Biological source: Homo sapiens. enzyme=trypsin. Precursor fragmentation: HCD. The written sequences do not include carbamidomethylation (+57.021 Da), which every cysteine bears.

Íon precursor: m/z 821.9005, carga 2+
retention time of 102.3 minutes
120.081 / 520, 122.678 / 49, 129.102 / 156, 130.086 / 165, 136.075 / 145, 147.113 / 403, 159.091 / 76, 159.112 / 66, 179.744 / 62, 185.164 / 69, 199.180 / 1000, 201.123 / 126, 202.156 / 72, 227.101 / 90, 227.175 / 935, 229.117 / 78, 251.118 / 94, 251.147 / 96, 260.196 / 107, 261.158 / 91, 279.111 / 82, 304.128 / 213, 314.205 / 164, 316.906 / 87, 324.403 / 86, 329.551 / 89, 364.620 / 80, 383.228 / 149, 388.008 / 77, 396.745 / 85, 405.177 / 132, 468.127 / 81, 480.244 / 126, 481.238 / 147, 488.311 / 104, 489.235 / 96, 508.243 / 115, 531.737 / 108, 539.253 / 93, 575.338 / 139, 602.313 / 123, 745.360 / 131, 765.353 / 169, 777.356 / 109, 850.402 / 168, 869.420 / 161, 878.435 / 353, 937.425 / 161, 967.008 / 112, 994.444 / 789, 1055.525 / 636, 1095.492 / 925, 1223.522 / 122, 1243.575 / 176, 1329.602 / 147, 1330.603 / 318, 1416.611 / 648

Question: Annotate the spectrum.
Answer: 147.11: y1, 260.20: y2, 488.31: y4, 575.34: y5, 850.40: y7, 937.43: y8, 994.44: y9, 1095.49: y10, 1329.60: y12, 1416.61: y13, 765.35: y14 2+, 227.18: b2, 314.21: b3, 129.10: y1-H2O, 130.09: y1-NH3, 539.25: y10-H2O 2+, 383.23: b4-H2O, 199.18: a2, 201.12: int(LS), 229.12: int(DL), 120.08: immonium F

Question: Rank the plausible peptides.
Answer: LLSSFTGSCDSDLLK
Probability: 0.99

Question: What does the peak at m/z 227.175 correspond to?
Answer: At m/z 227.175 the ion is b2, which denotes the first 2 residues (LL), charge 1+.

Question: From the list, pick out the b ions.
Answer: b2 and b3.